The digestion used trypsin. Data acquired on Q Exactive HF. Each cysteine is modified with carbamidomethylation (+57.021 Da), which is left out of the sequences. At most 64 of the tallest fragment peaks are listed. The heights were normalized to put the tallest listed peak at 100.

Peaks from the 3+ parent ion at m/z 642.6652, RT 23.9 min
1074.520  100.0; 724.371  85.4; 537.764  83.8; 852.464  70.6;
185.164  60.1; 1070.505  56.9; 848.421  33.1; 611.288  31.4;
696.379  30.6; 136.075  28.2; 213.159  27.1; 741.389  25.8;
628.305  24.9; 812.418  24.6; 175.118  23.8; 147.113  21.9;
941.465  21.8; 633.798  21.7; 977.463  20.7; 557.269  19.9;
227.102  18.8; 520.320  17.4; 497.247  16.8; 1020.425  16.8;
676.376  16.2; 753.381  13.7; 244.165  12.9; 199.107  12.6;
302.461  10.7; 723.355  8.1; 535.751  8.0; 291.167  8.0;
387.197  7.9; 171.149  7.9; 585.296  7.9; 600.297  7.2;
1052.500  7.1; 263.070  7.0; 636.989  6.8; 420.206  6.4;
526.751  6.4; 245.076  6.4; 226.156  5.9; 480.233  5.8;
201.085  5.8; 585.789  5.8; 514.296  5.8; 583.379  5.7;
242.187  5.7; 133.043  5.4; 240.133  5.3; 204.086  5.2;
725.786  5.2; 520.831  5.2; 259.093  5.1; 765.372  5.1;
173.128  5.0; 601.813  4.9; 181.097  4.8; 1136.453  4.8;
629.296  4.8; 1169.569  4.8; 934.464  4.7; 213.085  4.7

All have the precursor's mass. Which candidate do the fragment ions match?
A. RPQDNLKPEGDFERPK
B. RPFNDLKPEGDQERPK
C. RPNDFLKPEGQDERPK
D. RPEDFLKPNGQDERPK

A

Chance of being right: 0.99
Assignments:
147.113  y1
244.165  y2
676.376  y5
848.421  y7
977.463  y8
1074.520  y9
537.764  y9++
601.813  y10++
497.247  b4
611.288  b5
724.371  b6
852.464  b7
226.156  y2-H2O
387.197  y6-H2O++
480.233  y8-H2O++
696.379  a6
636.989  prec-NH3+++
199.107  int PE-CO
227.102  int PE
242.187  int LK
Likely interfering peptide: IVEEAIAHEGSK (2+, m/z 641.84): b2 213.159, y3 291.167, y4 420.206, y5 557.269, y6 628.305, y7 741.389, y9 941.465, y10 1070.505, y11 1169.569